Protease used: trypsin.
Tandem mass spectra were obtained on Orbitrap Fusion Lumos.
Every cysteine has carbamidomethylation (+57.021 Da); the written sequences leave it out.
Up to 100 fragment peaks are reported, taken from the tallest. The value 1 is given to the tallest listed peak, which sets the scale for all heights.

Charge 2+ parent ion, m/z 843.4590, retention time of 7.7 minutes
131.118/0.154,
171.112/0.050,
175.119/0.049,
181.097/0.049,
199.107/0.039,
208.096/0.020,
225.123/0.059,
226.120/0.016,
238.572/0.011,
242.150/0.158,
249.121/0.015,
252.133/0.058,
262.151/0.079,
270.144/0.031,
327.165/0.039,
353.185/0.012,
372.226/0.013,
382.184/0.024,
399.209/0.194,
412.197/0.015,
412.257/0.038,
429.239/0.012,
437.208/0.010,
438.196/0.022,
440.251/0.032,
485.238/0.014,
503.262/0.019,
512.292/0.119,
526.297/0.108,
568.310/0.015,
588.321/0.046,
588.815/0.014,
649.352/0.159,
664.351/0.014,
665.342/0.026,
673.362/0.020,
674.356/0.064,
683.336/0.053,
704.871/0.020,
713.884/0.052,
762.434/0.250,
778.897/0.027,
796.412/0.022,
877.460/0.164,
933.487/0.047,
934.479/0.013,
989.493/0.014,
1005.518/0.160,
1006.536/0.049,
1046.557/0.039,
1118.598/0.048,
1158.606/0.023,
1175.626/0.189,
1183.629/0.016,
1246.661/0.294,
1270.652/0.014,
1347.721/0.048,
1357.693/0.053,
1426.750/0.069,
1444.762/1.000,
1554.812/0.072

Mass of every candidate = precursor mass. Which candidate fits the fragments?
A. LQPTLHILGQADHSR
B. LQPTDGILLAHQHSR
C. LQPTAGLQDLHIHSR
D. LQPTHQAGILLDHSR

C fits best. Per candidate, the matched b and y ions number 9 for A, 9 for B, 19 for C and 9 for D.

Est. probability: 99%
Matched peaks:
175.12 y1
262.15 y2
399.21 y3
512.29 y4
649.35 y5
762.43 y6
877.46 y7
1005.52 y8
503.26 y8^2
1118.60 y9
1175.63 y10
588.32 y10^2
1246.66 y11
1347.72 y12
674.36 y12^2
1444.76 y13
242.15 b2
440.25 b4
568.31 b6
382.18 y3-17
1158.61 y10-17
1426.75 y13-18
713.88 y13-18^2
1554.81 y14-18
225.12 b2-17
412.26 a4
171.11 GL internal
181.10 PT-18 internal
199.11 PT internal
226.12 QP internal
252.13 PTA-18 internal
270.14 PTA internal
327.17 QPT internal